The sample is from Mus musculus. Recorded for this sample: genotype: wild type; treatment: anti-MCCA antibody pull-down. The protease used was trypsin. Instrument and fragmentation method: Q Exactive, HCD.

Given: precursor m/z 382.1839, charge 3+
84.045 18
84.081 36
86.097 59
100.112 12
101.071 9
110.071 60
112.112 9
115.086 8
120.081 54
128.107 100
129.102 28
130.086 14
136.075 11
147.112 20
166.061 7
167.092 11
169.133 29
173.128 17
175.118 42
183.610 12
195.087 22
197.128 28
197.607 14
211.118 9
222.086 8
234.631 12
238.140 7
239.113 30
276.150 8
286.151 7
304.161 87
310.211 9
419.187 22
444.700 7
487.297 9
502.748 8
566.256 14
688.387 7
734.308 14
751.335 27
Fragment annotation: y1 +R 175.118; y2 +E 304.161; y3 +D 419.187; y4 +F 566.256; y6 +GQ 751.335; y7(2+) +H 444.700; b3(2+) +(ac)-ITH 197.607; y2-H2O 286.151; y6-NH3 734.308; a1 128.107; int HG-CO 167.092; int HG 195.087; int TH-CO 211.118; int TH 239.113; immonium E-H2O 84.045; immonium L/I 86.097; immonium Q 101.071; immonium H 110.071; immonium F 120.081
Peptide matches:
  (ac)-ITHGQFDER, 80%